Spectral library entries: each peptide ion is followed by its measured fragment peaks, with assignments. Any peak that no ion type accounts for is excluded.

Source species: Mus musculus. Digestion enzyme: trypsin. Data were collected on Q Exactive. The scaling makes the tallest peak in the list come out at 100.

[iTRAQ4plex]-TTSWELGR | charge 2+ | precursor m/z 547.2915
102.055 4.6 = imm. E
112.087 7.1 = imm. R-NH3
145.108 31.5 = intact tag
158.092 26.1 = y1-NH3
159.092 16.3 = imm. W
175.119 57.3 = y1
215.114 21.9 = y2-NH3
218.162 44.1 = a1
232.140 15.5 = y2
246.156 34.9 = b1
274.119 11.6 = internal SW
316.129 11.2 = internal WE
328.198 18.1 = y3-NH3
345.224 56.0 = y3
347.204 5.8 = b2
403.161 11.8 = internal SWE
406.241 5.1 = a3
416.226 15.4 = b3-H2O
434.237 16.0 = b3
457.243 4.7 = y4-NH3
474.267 20.3 = y4
504.209 7.3 = internal TSWE
538.286 11.1 = prec-H2O 2+
592.320 11.1 = a4
602.306 8.6 = b4-H2O
620.313 10.9 = b4
660.347 26.4 = y5
721.364 5.2 = a5
731.349 5.3 = b5-H2O
747.379 43.3 = y6
749.359 32.9 = b5
830.416 7.0 = y7-H2O
848.426 100.0 = y7
862.441 5.1 = b6
Estimated confidence: high

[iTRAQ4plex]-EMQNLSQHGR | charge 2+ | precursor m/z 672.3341
110.071 85.0 = imm. H
145.108 100.0 = intact tag
158.092 29.2 = y1-NH3
175.119 90.5 = y1
232.140 31.4 = y2
246.157 60.8 = a1
274.151 91.0 = b1
352.172 43.8 = y3-NH3
405.194 22.4 = b2
533.252 30.2 = b3
584.287 43.3 = y5
647.295 53.3 = b4
663.330 16.5 = prec-H2O 2+
697.375 20.4 = y6
811.417 38.3 = y7
939.474 38.3 = y8
1053.489 18.6 = y9-NH3
1070.517 63.3 = y9
Estimated confidence: high